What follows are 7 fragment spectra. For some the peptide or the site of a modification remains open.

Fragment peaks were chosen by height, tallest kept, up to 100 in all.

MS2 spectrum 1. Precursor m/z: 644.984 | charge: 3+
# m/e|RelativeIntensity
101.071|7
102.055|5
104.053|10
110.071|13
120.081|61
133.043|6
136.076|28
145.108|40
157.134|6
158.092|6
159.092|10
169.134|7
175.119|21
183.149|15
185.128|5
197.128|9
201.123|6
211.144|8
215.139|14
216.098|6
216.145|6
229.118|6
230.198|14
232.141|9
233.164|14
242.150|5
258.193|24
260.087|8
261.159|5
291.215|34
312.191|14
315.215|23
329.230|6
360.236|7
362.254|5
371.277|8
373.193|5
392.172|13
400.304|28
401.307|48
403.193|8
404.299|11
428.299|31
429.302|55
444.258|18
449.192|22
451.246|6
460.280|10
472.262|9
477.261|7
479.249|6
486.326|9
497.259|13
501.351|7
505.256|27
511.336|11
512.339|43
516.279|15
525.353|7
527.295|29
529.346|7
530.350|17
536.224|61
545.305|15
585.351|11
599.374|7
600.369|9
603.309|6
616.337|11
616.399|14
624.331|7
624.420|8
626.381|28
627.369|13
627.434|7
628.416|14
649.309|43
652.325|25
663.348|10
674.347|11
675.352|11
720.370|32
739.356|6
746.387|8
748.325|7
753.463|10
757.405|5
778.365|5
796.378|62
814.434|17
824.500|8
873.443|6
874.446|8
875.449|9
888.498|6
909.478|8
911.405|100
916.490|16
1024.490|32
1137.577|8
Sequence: (+144.10)-SC(+57.02)LFSGDLLFLSGC(+57.02)GR
Posterior probability: 99%
Modified residues: an iTRAQ 4-plex tag on the N-terminus, carbamidomethylation on C2 and carbamidomethylation on C14 | Chemical formula: C81[13C]3H133N22[15N]O25S2 | Explained intensity: 36%
Assignments: b7 at 911.41, b6 at 796.38, y5 at 536.22, Imm-F at 120.08, y6 at 649.31, intact tag at 145.11, b8 at 1024.49, b3 at 505.26, b4 at 652.33, y4 at 449.19, y1 at 175.12, b2 at 392.17, b1 at 232.14, int(SGD) at 260.09, b9 at 1137.58, a3 at 477.26, a4 at 624.33, Imm-C(cam) at 133.04, b5 at 739.36, y1-NH3 at 158.09, b6-H2O at 778.37

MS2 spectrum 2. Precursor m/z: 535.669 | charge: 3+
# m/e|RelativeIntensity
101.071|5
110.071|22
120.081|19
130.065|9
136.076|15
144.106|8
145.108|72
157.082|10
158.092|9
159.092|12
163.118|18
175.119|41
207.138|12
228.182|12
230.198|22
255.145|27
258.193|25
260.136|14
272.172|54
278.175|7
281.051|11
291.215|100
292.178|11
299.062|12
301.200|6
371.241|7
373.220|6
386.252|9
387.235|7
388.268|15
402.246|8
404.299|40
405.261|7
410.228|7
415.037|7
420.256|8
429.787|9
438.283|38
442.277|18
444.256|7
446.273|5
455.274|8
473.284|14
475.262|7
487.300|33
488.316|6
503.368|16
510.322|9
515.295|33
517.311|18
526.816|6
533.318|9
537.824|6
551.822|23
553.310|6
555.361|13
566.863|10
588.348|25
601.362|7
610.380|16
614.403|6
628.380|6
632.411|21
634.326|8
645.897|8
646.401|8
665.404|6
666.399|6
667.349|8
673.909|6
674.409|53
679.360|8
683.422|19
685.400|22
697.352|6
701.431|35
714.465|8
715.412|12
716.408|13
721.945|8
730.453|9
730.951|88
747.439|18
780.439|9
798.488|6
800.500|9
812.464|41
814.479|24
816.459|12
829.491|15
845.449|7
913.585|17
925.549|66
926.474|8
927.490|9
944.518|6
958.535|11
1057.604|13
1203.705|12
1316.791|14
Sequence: (+144.10)-LGASLK(+144.10)DEVLK(+144.10)
Posterior probability: 99%
Modified residues: an iTRAQ 4-plex tag on the N-terminus, an iTRAQ 4-plex tag on K6 and an iTRAQ 4-plex tag on K11 | Chemical formula: C64[13C]9H129N16[15N]3O20 | Explained intensity: 33%
Assignments: y1 at 291.22, intact tag at 145.11, y10++ at 674.41, y2 at 404.30, b7++ at 487.30, b1 at 258.19, int(SLK(+144.10)D) at 588.35, b8++ at 551.82, a1 at 230.20, y4 at 632.41, y5 at 747.44, y3 at 503.37, y8++ at 610.38, b4 at 473.28, y7++ at 566.86, b6++ at 429.79, y6++ at 510.32, b3 at 386.25, y9++ isotope at 646.40, b4-H2O at 455.27, y9++ at 645.90, b9++ at 601.36, y4-H2O at 614.40, y10-H2O++ at 665.40

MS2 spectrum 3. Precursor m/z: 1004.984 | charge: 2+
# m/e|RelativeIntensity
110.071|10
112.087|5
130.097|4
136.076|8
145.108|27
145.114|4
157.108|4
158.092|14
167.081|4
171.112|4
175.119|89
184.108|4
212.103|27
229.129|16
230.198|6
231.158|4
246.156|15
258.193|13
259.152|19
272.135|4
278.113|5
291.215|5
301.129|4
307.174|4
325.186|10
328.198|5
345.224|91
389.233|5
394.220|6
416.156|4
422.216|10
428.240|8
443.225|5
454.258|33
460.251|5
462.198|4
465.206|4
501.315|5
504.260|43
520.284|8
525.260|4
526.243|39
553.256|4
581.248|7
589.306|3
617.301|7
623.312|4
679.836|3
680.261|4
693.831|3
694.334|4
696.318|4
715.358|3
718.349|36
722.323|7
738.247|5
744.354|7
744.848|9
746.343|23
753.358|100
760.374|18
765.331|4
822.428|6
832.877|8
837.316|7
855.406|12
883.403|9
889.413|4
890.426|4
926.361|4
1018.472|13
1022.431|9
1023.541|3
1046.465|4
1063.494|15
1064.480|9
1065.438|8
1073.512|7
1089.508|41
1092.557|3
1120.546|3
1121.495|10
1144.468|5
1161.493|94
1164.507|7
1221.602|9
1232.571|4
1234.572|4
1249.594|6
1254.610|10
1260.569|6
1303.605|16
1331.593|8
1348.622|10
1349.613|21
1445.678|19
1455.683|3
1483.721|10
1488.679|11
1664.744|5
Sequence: (+144.10)-IMDPNIVGNEHYDVAR + a sodium ion in place of a proton (+21.982 Da) (site open)
Posterior probability: 90%
Assignments: y3 at 345.22, y1 at 175.12, b3 at 526.24, intact tag at 145.11, y6 at 760.37, y2-NH3 at 229.13, y2 at 246.16, y1-NH3 at 158.09, b1 at 258.19, Imm-H at 110.07, y11-H2O at 1254.61, y13 at 1483.72, int(PNI) at 325.19, a10 at 1221.60, Imm-Y at 136.08, b13++ at 832.88, b10 at 1249.59, a1 at 230.20, y3-NH3 at 328.20, y4 at 460.25, b2 at 389.23, Imm-R-NH3 at 112.09, y4-NH3 at 443.23, b13 at 1664.74, y1-H2O at 157.11, b11++ isotope at 694.33, int(HYD) at 416.16, int(D(+21.98)PNI) at 462.20, b10-NH3 at 1232.57, y7 at 889.41, y5 at 623.31, b11++ at 693.83, a9 at 1092.56, b9 at 1120.55

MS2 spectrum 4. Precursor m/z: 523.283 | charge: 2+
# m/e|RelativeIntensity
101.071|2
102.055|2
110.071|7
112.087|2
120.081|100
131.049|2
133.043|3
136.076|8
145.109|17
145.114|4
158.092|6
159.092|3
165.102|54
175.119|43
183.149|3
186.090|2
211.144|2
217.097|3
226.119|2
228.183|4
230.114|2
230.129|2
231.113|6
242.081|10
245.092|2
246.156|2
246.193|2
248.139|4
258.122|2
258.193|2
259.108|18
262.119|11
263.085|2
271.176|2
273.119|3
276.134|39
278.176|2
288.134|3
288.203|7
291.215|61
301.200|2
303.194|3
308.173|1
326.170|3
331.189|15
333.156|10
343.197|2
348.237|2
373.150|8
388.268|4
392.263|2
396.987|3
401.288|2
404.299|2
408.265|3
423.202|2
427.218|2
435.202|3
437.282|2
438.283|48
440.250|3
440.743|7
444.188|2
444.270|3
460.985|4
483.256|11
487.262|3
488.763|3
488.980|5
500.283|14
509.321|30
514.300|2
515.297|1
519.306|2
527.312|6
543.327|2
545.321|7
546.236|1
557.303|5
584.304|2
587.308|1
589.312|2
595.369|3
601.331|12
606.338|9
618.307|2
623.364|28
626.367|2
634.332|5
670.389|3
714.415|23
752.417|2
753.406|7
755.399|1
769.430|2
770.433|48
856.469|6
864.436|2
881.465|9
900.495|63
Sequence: FQFNAFK(+144.10)
Posterior probability: 98%
Modified residues: an iTRAQ 4-plex tag on K7 | Chemical formula: C49[13C]3H72N11[15N]O11 | Explained intensity: 49%
Assignments: Imm-F at 120.08, y1 at 291.22, y5 at 770.43, y2 at 438.28, b2 at 276.13, y3 at 509.32, y4 at 623.36, b2-NH3 at 259.11, intact tag at 145.11, int(FN) at 262.12, int(FNA) at 333.16, y6-NH3 at 881.47, y4-NH3 at 606.34, y5-NH3 at 753.41, a2 at 248.14, b3 at 423.20, Imm-Q at 101.07, b2-H2O at 258.12

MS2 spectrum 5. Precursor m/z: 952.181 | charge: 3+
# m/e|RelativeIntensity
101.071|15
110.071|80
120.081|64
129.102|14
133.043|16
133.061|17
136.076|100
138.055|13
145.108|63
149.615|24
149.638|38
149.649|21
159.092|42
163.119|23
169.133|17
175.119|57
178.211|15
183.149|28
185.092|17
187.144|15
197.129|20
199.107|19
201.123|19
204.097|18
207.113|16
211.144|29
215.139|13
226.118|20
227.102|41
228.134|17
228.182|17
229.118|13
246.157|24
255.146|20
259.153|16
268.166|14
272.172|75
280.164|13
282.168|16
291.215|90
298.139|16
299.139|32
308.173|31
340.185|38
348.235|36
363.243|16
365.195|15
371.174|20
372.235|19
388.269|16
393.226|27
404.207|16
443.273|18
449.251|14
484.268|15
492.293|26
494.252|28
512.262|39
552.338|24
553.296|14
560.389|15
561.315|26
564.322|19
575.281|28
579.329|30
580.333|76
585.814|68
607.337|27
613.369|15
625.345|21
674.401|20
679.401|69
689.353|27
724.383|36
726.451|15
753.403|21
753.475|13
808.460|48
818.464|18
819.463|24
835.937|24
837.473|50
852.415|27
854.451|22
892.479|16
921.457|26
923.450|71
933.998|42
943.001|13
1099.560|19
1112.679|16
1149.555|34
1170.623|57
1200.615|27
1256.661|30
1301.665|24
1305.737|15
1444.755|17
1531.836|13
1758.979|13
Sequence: (+144.10)-LREPLSSQDVQTVTENWLVLEPR with an M+1 precursor
Posterior probability: 80%
Lower-ranked matches: another sequence or form, 20%
Assignments: y2 at 272.17, b9++ at 585.81, intact tag at 145.11, y1 at 175.12, b9 at 1170.62, Imm-W at 159.09, y10 at 1256.66, y2-NH3 at 255.15, Imm-Q at 101.07, y5 at 613.37, y6 at 726.45, b5 at 753.48

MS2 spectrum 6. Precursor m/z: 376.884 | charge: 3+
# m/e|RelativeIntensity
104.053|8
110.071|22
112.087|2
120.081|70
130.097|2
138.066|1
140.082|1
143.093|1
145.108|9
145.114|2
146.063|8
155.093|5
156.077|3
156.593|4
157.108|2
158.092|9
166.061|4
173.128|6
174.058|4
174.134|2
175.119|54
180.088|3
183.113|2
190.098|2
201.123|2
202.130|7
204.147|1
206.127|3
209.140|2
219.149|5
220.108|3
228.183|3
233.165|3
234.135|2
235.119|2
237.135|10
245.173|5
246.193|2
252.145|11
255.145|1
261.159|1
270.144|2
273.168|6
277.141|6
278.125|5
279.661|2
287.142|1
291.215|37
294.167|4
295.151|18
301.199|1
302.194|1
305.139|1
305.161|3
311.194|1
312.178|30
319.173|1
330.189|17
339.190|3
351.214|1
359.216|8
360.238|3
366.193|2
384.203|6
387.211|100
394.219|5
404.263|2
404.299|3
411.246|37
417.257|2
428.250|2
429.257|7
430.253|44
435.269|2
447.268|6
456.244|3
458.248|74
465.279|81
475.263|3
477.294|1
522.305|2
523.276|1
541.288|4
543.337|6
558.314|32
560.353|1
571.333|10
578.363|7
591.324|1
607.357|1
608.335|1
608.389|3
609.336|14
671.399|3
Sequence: (+144.10)-GAGGALFVHR
Posterior probability: 99%
Modified residues: an iTRAQ 4-plex tag on the N-terminus | Chemical formula: C48[13C]3H81N16[15N]O12 | Explained intensity: 67%
Assignments: b4 at 387.21, b5 at 458.25, Imm-F at 120.08, y1 at 175.12, a5 at 430.25, y3 at 411.25, y4 at 558.31, y2 at 312.18, Imm-H at 110.07, y2-NH3 at 295.15, b3 at 330.19, b6 at 571.33, int(VH) at 237.14, y1-NH3 at 158.09, intact tag at 145.11, a4 at 359.22, b1 at 202.13, b2 at 273.17, a6 at 543.34, int(FVH) at 384.20, a2 at 245.17, y3-NH3 at 394.22, y4-NH3 at 541.29, y2++ at 156.59, y2-H2O at 294.17, int(LF-CO) at 233.17, y5 at 671.40, y3++ at 206.13, y1-H2O at 157.11, a1 at 174.13, Imm-R-NH3 at 112.09, int(VH-CO) at 209.14, y4++ at 279.66, int(LF) at 261.16, a3 at 302.19

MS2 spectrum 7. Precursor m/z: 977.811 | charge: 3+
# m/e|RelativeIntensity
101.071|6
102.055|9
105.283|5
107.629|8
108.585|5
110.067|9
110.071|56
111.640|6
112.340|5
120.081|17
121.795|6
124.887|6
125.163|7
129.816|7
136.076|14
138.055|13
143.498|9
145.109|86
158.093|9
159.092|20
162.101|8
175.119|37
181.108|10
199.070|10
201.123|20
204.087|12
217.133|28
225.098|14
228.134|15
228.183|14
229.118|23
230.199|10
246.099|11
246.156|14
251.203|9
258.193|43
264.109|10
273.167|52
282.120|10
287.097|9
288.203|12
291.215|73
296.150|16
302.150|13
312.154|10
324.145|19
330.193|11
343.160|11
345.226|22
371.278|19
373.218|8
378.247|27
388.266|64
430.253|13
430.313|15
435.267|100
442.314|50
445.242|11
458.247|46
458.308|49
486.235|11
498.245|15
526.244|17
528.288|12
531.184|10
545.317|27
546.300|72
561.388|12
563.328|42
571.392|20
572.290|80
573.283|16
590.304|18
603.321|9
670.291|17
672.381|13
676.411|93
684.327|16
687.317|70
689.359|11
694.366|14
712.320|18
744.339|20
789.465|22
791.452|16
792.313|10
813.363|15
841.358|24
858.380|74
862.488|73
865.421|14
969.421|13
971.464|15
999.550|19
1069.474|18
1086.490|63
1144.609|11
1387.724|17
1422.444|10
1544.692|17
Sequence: (+144.10)-QGQNN(+0.98)GNLDLESEPFGSHWLQGSK(+144.10)
Posterior probability: 98%
Modified residues: an iTRAQ 4-plex tag on the N-terminus, deamidation on N5 and an iTRAQ 4-plex tag on K24 | Chemical formula: C121[13C]6H191N35[15N]2O43 | Explained intensity: 63%
Assignments: y3 at 435.27, y5 at 676.41, intact tag at 145.11, b4 at 572.29, b7 at 858.38, y6 at 862.49, y1 at 291.22, y4-NH3 at 546.30, b5 at 687.32, b9 at 1086.49, Imm-H at 110.07, b1 at 273.17, b3 at 458.25, y4 at 563.33, y4-H2O at 545.32, y2 at 378.25, b7-NH3 at 841.36, int(LD) at 229.12, int(LD-CO) at 201.12, Imm-W at 159.09, b6 at 744.34, y7 at 999.55, int(HW) at 324.15, int(PFGSHW) at 712.32, b9-NH3 at 1069.47, b13 at 1544.69, y11 at 1387.72, b5-NH3 at 670.29, Imm-F at 120.08, int(PFGSH) at 526.24, int(HW-CO) at 296.15, b8 at 971.46, int(NL) at 228.13, y11++ at 694.37, int(SH) at 225.10, a3 at 430.25, int(PFG) at 302.15, b2 at 330.19, int(NLD) at 343.16, int(GSH) at 282.12, int(GSH-H2O) at 264.11, int(NN(+0.98)G) at 287.10, Imm-E at 102.06, Imm-Q at 101.07

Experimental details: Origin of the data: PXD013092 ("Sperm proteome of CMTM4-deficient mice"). Taxonomy: Mus musculus. Sample conditions: material: sperm; itraq mix: Cmtm4 knockout and wild type. Digestion was done with trypsin. These spectra were measured on Q Exactive.